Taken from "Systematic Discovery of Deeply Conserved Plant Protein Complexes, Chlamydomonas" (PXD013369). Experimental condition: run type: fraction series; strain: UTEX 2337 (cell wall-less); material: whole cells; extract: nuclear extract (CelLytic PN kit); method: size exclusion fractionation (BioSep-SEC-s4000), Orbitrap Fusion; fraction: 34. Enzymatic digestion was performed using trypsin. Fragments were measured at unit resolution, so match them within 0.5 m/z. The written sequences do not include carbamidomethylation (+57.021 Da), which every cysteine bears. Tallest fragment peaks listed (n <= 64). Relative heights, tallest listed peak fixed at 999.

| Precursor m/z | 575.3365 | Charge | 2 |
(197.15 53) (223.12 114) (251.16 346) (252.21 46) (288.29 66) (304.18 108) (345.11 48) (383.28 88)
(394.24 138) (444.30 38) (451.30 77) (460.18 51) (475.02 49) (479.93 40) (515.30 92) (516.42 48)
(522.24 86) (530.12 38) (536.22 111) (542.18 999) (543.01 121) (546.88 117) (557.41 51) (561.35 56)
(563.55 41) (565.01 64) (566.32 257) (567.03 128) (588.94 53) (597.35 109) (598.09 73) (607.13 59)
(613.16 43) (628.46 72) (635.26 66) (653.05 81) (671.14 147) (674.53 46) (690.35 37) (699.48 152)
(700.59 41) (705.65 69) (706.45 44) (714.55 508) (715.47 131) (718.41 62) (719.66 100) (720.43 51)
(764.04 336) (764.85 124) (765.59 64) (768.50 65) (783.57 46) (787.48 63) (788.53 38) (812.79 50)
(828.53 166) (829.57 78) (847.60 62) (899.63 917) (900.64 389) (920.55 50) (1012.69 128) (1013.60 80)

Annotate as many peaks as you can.
345.11 -> y3 +IGR, 444.30 -> y4 +V, 515.30 -> y5 +A, 628.46 -> y6 +L, 699.48 -> y7 +A, 828.53 -> y8 +E, 899.63 -> y9 +A, 1012.69 -> y10 +L, 251.16 -> b2 +HL, 451.30 -> b4 +AE, 522.24 -> b5 +A, 635.26 -> b6 +L, 304.18 -> b3-H2O, 787.48 -> b8-H2O, 223.12 -> a2, 566.32 -> parent-H2O^2+, 700.59 -> y7 13C, 788.53 -> b8-H2O 13C, 829.57 -> y8 13C, 900.64 -> y9 13C, 1013.60 -> y10 13C

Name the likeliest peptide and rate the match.
HLAEALAVIGR, probability 99%